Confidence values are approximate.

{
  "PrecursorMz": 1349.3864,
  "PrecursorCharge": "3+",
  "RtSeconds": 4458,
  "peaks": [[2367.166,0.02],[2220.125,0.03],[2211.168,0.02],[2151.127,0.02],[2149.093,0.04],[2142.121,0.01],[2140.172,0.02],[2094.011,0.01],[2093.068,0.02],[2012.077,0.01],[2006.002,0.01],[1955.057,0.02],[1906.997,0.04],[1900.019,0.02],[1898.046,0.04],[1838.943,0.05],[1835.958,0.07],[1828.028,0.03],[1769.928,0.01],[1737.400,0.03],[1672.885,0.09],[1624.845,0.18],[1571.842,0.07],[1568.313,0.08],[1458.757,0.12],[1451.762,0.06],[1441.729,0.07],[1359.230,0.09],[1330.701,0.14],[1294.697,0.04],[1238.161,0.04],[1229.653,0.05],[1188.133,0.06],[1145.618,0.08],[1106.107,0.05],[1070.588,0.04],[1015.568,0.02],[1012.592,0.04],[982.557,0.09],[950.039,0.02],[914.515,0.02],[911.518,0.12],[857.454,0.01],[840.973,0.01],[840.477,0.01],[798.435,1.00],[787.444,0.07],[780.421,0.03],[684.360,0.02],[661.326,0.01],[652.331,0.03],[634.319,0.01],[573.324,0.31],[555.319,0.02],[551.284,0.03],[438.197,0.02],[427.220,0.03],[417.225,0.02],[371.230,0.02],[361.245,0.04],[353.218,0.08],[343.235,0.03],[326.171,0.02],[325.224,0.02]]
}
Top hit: GVTIPYRPKPSSSPVIFAGGQAYTIQGQYAIPQPDLTK
Probability: 99%
PTMs: none; Calculated monoisotopic mass: 4045.1313 Da; Intensity explained: 87%; Cleavages seen: 22 of 37; Protein: Isoform 2 of Poly(rC)-binding protein 2 (Pcbp2, Q61990-2); Protein positions: 173-210; Precursor neutral mass: 4045.137 Da
Fragment annotation:
326.171 → internal PDL
343.235 → y3-H2O+
353.218 → b4-H2O+
361.245 → y3+
371.230 → b4+
417.225 → internal PYR
427.220 → internal PDLT
438.197 → internal PQPD
551.284 → internal PQPDL
555.319 → b10++
573.324 → y5+
652.331 → internal PQPDLT
684.360 → y6-NH3+
780.421 → y7-H2O+
787.444 → b7+
798.435 → y7+
840.477 → b16++
840.973 → b16++ M+1
911.518 → y8+
982.557 → y9+
1012.592 → b9+
1070.588 → b21++
1106.107 → b22++
1145.618 → y10+
1229.653 → b24-NH3++
1238.161 → b24++
1294.697 → b25++
1330.701 → y12+
1441.729 → y13-NH3+
1458.757 → y13+
1568.313 → b30++
1571.842 → y14+
1624.845 → b31++
1672.885 → y15+
1737.400 → b33++
1835.958 → y16+
1898.046 → b18+
1900.019 → b36++
1906.997 → y17+
1955.057 → b19+
2012.077 → b20+
2140.172 → b21+
2149.093 → y20+
2211.168 → b22+
2220.125 → y21+
2367.166 → y22+

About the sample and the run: The sample originates from Mus musculus. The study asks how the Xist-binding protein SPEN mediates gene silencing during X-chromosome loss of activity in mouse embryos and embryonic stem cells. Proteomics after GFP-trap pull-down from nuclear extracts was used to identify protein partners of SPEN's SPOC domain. Sample conditions: material: nuclear extract; extract: GFP-trap immunoprecipitate. The proteins had been digested by trypsin. Acquisition: HCD on Q Exactive HF-X.